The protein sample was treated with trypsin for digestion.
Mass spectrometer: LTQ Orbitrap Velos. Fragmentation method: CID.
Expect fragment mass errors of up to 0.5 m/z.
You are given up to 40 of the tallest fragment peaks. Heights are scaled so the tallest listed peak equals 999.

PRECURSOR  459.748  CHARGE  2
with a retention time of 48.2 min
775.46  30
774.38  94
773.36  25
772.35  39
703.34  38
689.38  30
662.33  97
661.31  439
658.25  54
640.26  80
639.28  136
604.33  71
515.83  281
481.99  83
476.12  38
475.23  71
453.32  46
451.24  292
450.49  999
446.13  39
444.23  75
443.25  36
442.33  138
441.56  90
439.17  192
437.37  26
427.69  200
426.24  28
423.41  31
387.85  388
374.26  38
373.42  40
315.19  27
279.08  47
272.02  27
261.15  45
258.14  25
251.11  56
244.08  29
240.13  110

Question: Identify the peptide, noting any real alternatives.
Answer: GSLGETLNK
ID confidence: 99%

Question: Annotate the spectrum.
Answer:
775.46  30 y7 isotope
774.38  94 y7
773.36  25 b8 isotope
772.35  39 b8
703.34  38 none
689.38  30 none
662.33  97 y6 isotope
661.31  439 y6
658.25  54 b7
640.26  80 none
639.28  136 none
604.33  71 y5
515.83  281 none
481.99  83 none
476.12  38 none
475.23  71 y4
453.32  46 none
451.24  292 none
450.49  999 precursor-H2O++
446.13  39 none
444.23  75 b5
443.25  36 none
442.33  138 none
441.56  90 none
439.17  192 none
437.37  26 none
427.69  200 none
426.24  28 b5-H2O
423.41  31 none
387.85  388 y7++
374.26  38 none
373.42  40 none
315.19  27 b4
279.08  47 none
272.02  27 none
261.15  45 y2
258.14  25 b3
251.11  56 none
244.08  29 y2-NH3
240.13  110 b3-H2O

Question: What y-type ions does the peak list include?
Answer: y2, y4, y5, y6 and y7.